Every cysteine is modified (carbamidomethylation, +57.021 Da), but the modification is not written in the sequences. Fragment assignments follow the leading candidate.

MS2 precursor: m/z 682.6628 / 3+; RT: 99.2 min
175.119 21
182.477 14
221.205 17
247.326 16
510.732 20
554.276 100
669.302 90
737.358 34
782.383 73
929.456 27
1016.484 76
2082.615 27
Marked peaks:
mz,ion
175.119,y1 +R
554.276,y4 +FMT
669.302,y5 +D
782.383,y6 +I
929.456,y7 +F
1016.484,y8 +S
737.358,b8-H2O
Interpretation: PNGQGTVTFQSFIDFMTR
Estimated confidence: highly likely
Other possibilities: n/a
Formula: C91H136N24O28S
Calculated monoisotopic mass: 2044.9677 Da
Mass error: -0.5 ppm
Protein's organism: Mus musculus
Measured neutral mass: 2044.967 Da

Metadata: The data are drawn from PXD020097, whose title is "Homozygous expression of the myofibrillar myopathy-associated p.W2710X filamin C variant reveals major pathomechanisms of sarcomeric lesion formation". Sampled organism(s): Mus musculus. Proteins were proteolysed with trypsin. Run on Q Exactive.